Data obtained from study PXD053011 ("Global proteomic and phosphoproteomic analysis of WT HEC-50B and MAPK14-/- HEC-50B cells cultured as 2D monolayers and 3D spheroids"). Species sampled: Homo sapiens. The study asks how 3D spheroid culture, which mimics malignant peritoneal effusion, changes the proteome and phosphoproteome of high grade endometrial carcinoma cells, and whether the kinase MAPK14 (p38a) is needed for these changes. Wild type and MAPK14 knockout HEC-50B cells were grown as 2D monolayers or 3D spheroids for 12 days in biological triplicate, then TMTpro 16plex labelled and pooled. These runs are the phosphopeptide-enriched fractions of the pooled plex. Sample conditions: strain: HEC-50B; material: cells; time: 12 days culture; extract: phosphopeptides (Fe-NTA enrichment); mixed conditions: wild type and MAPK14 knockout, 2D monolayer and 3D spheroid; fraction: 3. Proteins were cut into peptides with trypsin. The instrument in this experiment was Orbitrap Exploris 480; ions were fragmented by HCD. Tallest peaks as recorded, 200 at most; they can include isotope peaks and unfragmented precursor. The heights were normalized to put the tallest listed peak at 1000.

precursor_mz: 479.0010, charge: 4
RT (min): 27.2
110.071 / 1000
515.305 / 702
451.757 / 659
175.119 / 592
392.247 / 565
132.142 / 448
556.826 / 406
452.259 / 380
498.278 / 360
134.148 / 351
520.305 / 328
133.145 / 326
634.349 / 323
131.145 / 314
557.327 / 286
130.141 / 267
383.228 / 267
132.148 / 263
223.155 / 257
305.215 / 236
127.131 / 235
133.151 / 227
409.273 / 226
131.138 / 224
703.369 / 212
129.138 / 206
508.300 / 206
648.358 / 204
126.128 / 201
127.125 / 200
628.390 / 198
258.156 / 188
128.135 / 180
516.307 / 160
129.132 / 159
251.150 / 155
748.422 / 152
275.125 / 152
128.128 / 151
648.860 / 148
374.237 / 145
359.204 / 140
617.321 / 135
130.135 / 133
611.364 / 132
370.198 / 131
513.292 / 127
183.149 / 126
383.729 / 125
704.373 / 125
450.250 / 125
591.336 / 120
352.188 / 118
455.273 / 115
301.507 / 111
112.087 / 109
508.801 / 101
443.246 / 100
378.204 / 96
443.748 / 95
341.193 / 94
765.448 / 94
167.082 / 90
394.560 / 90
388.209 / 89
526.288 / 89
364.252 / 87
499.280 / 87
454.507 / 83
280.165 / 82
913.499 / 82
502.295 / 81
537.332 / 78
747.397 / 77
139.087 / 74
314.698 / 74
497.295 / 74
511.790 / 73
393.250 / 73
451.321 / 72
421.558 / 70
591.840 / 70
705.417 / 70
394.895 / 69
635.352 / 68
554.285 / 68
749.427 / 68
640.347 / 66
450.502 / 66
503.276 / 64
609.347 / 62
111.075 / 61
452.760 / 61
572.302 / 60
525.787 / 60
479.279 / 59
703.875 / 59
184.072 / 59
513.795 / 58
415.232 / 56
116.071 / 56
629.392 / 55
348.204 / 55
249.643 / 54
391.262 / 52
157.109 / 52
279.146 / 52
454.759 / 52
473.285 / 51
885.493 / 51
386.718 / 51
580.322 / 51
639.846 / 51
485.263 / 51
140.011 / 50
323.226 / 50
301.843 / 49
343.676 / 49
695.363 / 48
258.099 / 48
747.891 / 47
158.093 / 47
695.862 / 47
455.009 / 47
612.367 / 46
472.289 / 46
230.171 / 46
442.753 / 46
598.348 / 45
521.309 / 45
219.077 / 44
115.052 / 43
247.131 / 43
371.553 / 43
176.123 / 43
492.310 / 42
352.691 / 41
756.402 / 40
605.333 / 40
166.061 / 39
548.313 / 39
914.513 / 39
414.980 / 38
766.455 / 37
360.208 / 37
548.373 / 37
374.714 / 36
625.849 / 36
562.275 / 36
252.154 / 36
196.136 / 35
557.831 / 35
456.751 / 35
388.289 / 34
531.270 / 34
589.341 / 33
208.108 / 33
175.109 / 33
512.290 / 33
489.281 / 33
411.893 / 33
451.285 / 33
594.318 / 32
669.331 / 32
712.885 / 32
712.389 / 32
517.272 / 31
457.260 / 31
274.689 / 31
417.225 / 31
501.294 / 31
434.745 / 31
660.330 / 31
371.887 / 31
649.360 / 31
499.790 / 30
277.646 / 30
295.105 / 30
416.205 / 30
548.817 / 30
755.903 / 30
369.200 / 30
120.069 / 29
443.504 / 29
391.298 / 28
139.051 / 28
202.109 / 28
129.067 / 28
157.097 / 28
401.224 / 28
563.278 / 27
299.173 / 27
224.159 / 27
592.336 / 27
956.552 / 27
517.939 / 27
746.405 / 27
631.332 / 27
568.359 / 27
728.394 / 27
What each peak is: 110.071 -> H immonium, 111.075 -> H immonium iso1, 112.087 -> R-NH3 immonium, 126.128 -> tag reporter, 127.125 -> tag reporter, 127.131 -> tag reporter, 128.128 -> tag reporter, 128.135 -> tag reporter, 129.132 -> tag reporter, 129.138 -> tag reporter, 130.135 -> tag reporter, 130.141 -> tag reporter, 131.138 -> tag reporter, 131.145 -> tag reporter, 132.142 -> tag reporter, 132.148 -> tag reporter, 133.145 -> tag reporter, 133.151 -> tag reporter, 134.148 -> tag reporter, 157.109 -> y_1-H2O, 158.093 -> y_1-NH3, 175.119 -> y_1, 176.123 -> y_1 iso1, 223.155 -> int. IH-CO, 224.159 -> int. IH-CO iso1, 247.131 -> int. HH-CO, 249.643 -> y_4-NH3(2+), 251.150 -> int. IH, 252.154 -> int. IH iso1, 258.156 -> y_4(2+), 275.125 -> int. HH, 301.507 -> y_7(3+), 301.843 -> y_7(3+) iso1, 305.215 -> intact tag, 314.698 -> y_5(2+), 341.193 -> int. PSR, 348.204 -> int. PIH, 364.252 -> a_1, 371.553 -> y_9(3+), 371.887 -> y_9(3+) iso1, 374.714 -> y_6-NH3(2+), 383.228 -> y_6(2+), 383.729 -> y_6(2+) iso1, 388.209 -> int. IHH, 392.247 -> b_1, 393.250 -> b_1 iso1, 401.224 -> y_3-NH3, 442.753 -> y_7-H2O(2+), 443.246 -> y_7-NH3(2+), 443.748 -> y_7-NH3(2+) iso1, 451.757 -> y_7(2+), 452.259 -> y_7(2+) iso1, 452.760 -> y_7(2+) iso2, 454.507 -> prec-H3PO4(4+), 454.759 -> prec-H3PO4(4+) iso1, 455.009 -> prec-H3PO4(4+) iso2, 485.263 -> int. PIHH, 492.310 -> a_2, 497.295 -> y_4-H2O, 498.278 -> y_4-NH3, 499.280 -> y_4-NH3 iso1, 499.790 -> y_8-NH3(2+), 501.294 -> int. IHHI, 502.295 -> b_2-H2O, 503.276 -> b_2-NH3, 508.300 -> y_8(2+), 508.801 -> y_8(2+) iso1, 515.305 -> y_4, 516.307 -> y_4 iso1, 520.305 -> b_2, 521.309 -> b_2 iso1, 525.787 -> b_7-H3PO4(2+), 548.313 -> y_9-NH3(2+), 548.817 -> y_9-NH3(2+) iso1, 556.826 -> y_9(2+), 557.327 -> y_9(2+) iso1, 557.831 -> y_9(2+) iso2, 591.336 -> y_10-H3PO4(2+), 591.840 -> y_10-H3PO4(2+) iso1, 592.336 -> y_10-H3PO4(2+) iso2, 594.318 -> b_8-H3PO4(2+), 598.348 -> int. PIHHI, 611.364 -> y_5-NH3, 612.367 -> y_5-NH3 iso1, 617.321 -> b_3-NH3, 628.390 -> y_5, 629.392 -> y_5 iso1, 634.349 -> b_3, 635.352 -> b_3 iso1, 648.358 -> y_11-H3PO4(2+), 648.860 -> y_11-H3PO4(2+) iso1, 649.360 -> y_11-H3PO4(2+) iso2, 703.369 -> b_4-H3PO4, 704.373 -> b_4-H3PO4 iso1, 712.389 -> y_12-H3PO4(2+), 712.885 -> y_12-H3PO4(2+) iso1, 748.422 -> y_6-NH3, 749.427 -> y_6-NH3 iso1, 765.448 -> y_6, 766.455 -> y_6 iso1, 913.499 -> b_6-H3PO4
Proposed sequence: [TMTpro]-SQNS[Phospho]PIHHIPSRR
Match probability: 99%
Runners-up: none
Elemental formula: C72[13C]7H131N26[15N]2O25P | Mass error: -0.2 ppm | Bond coverage: 10 of 12 | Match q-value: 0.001 | Source protein: Bcl-2-associated transcription factor 1 (BCLAF1, Q9NYF8) | Organism: Homo sapiens | Specificity: one end was not made by the enzyme